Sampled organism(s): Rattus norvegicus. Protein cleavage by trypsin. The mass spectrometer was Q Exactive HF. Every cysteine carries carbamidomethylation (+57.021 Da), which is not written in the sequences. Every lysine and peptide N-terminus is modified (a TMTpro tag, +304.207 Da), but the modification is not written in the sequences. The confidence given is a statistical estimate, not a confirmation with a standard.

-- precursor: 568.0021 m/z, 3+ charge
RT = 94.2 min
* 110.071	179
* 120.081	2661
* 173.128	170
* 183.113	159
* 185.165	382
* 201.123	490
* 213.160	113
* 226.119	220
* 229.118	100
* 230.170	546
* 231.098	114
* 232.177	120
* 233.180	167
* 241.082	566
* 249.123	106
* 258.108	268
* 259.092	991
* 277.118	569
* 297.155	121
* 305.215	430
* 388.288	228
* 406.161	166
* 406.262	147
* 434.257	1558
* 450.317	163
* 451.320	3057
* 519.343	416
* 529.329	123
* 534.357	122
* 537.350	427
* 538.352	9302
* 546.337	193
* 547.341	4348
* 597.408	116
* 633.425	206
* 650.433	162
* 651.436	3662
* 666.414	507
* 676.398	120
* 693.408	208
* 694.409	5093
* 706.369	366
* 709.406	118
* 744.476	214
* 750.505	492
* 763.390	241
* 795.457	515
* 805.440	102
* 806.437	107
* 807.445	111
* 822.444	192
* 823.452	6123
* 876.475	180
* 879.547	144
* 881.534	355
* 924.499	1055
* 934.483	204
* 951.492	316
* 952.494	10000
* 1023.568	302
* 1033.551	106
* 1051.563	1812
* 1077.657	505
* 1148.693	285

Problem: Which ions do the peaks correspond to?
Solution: 120.08 = immonium F; 173.13 = internal IS-28; 183.11 = internal IS-18; 185.17 = internal VI-28; 201.12 = internal IS; 213.16 = internal VI; 229.12 = internal EV; 231.10 = internal EE-28; 241.08 = internal EE-18; 249.12 = internal FE-28; 259.09 = internal EE; 277.12 = internal FE; 305.22 = intact tag; 406.16 = internal FEE; 406.26 = a1; 434.26 = b1; 451.32 = y1; 519.34 = a2; 529.33 = b2-18; 538.35 = y2; 547.34 = b2; 633.43 = y3-18; 651.44 = y3; 666.41 = a3; 676.40 = b3-18; 694.41 = b3; 750.51 = y4; 795.46 = a4; 805.44 = b4-18; 823.45 = b4; 879.55 = y5; 924.50 = a5; 934.48 = b5-18; 952.49 = b5; 1023.57 = a6; 1033.55 = b6-18; 1051.56 = b6

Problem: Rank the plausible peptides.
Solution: ELFEEVISK
How sure: 0.99